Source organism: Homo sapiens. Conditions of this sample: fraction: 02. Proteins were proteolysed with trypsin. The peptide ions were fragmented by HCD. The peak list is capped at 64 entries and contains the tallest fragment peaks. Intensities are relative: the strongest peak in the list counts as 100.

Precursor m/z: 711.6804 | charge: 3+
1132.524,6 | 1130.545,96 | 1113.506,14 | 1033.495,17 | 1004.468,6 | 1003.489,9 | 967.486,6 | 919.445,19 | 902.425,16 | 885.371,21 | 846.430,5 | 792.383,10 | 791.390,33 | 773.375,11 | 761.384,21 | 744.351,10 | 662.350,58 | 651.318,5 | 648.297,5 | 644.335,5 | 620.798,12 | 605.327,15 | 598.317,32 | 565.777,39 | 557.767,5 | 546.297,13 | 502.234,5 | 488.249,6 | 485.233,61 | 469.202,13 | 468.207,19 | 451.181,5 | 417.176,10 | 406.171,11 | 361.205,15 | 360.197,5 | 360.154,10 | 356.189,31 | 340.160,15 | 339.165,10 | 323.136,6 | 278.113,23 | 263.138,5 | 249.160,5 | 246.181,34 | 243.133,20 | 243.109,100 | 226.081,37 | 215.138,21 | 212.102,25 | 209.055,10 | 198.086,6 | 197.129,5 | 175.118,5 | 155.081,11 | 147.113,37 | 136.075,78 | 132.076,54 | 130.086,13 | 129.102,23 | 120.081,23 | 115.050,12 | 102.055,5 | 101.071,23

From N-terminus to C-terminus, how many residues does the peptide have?
18 residues long.

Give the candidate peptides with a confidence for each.
NQLEIYNQPNQEGPFDVK (high)

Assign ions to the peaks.
243.109 -> b2, 1130.545 -> y10, 136.075 -> imm(Y), 485.233 -> b4, 662.350 -> y6, 565.777 -> y10(2+), 147.113 -> y1, 226.081 -> b2-NH3, 246.181 -> y2, 791.390 -> y7, 598.317 -> b5, 356.189 -> b3, 212.102 -> internal-PN, 278.113 -> internal-YN, 129.102 -> y1-H2O, 101.071 -> imm(Q), 120.081 -> imm(F), 761.384 -> b6, 215.138 -> internal-LE-CO, 243.133 -> internal-LE, 468.207 -> b4-NH3, 919.445 -> y8, 1033.495 -> y9, 902.425 -> y8-NH3, 361.205 -> y3, 605.327 -> y5, 340.160 -> internal-NQP, 469.202 -> internal-PNQE, 130.086 -> y1-NH3, 620.798 -> y11-H2O(2+), 773.375 -> y7-H2O, 406.171 -> internal-YNQ, 155.081 -> internal-GP, 360.154 -> internal-PFD, 417.176 -> internal-GPFD, 744.351 -> b6-NH3, 339.165 -> b3-NH3, 1003.489 -> b8, 644.335 -> y6-H2O, 102.055 -> imm(E)

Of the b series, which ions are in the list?
b2, b3, b4, b5, b6 and b8.

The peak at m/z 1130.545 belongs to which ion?
m/z 1130.545: y10, the last 10 residues (PNQEGPFDVK), charge 1+.

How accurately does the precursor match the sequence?
The theoretical value, m/z 711.6798, yields a relative error of +0.9 ppm.

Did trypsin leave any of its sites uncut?
It has none.